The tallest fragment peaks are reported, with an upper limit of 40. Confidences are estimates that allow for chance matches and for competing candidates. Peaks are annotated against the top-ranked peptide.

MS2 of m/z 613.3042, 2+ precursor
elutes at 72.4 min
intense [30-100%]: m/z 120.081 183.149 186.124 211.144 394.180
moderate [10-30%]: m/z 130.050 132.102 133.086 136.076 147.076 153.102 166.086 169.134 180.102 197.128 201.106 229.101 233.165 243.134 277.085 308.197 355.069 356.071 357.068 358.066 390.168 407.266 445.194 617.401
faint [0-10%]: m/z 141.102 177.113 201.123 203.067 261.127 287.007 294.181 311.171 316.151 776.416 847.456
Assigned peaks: 132.102: y1 +L | 203.067: b2 +SD | 316.151: b3 +I | 445.194: b4 +E | 390.168: internal LM(ox)E | 120.081: F immonium
Likeliest peptide: SDIEILM(ox)EFL, 50%; else anything else, 50%

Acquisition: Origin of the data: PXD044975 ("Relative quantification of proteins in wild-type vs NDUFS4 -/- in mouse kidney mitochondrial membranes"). Sample organism: Mus musculus. enzyme=trypsin. Measured on Q Exactive HF (HCD).